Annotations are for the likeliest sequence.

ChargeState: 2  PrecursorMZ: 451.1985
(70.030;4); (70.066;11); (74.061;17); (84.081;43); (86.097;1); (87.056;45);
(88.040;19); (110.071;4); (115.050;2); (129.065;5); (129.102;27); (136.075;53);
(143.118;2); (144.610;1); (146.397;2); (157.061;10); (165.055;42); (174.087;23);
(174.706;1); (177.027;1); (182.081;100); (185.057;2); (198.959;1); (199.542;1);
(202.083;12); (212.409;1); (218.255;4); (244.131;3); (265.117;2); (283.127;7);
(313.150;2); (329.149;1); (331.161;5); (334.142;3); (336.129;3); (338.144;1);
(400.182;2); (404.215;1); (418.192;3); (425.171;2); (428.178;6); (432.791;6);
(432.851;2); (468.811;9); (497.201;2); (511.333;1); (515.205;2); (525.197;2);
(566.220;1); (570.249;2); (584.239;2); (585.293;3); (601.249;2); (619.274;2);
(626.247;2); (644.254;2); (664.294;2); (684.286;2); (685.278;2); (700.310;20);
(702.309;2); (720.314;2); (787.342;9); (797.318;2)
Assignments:
mz,ion
74.061,Imm-T
84.081,Imm-K-NH3
87.056,a1
88.040,Imm-D
136.075,Imm-Y
174.087,a2
182.081,y1
185.057,b2-NH3
202.083,b2
244.131,int. DK
265.117,y2-H2O
283.127,y2
313.150,int. SDK-H2O
331.161,int. SDK
404.215,int. KSST
418.192,int. SDKS
428.178,b4-NH3
515.205,b5-NH3
585.293,y5
601.249,b6-H2O
619.274,b6
700.310,y6
702.309,b7-H2O
720.314,b7
787.342,y7
What it could be:
* NSDKSSTY	0.99
Mods: none
Intensity explained: 69%
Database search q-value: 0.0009
Protein: Cathepsin D (CTSD, P07339)
Protein positions: 124-131
Precursor neutral mass: 900.382 Da

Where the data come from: The sample was prepared from Homo sapiens. Experimental condition: extract: MHC class I immunoprecipitated peptides. These peptides were analyzed without prior protease digestion. MS instrument: orbitrap.